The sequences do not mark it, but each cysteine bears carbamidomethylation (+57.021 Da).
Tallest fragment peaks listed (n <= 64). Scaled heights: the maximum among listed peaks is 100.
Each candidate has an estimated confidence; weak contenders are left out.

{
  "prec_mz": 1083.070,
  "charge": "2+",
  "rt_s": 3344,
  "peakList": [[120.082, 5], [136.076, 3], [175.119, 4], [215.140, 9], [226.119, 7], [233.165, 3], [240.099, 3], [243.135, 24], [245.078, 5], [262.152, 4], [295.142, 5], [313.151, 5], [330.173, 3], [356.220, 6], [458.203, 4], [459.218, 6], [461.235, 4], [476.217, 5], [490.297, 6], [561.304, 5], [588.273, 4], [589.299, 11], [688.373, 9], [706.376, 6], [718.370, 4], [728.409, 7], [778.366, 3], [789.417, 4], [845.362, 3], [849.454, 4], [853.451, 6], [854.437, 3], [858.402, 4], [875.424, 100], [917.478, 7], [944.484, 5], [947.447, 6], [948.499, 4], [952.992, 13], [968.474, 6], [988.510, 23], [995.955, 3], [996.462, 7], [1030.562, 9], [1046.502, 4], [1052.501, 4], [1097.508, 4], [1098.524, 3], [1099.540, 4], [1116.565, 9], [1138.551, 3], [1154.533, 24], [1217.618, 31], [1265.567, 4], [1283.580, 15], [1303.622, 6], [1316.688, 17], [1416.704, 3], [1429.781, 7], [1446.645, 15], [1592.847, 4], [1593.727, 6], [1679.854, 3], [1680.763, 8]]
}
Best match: LFPGASYLVTQIPGTQTESR (confidence 99%)
Formula: C97H153N25O31
Calculated monoisotopic mass: 2164.1164 Da
Explained intensity: 51%
Bond coverage: 12 of 19
Protein match: Rho guanine nucleotide exchange factor 35 (ARHGEF35, A5YM69)
Residues: 421-440
Species: Homo sapiens
Order not fixed by the main ion series: L1-F2, P3-A5, G14-E18
Identified fragments: 120.082 immonium F, 136.076 immonium Y, 175.119 y1, 226.119 internal PGA, 233.165 a2, 262.152 y2, 313.151 internal PGAS, 476.217 internal PGASY, 589.299 internal PGASYL, 778.366 y7, 849.454 b8, 858.402 y8-NH3, 875.424 y8, 944.484 y18-NH3(2+), 952.992 y18(2+), 988.510 y9, 1099.540 y10-NH3, 1116.565 y10, 1217.618 y11, 1316.688 y12, 1429.781 y13, 1592.847 y14, 1679.854 y15

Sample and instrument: Organism: Homo sapiens. How were the ions fragmented? By HCD.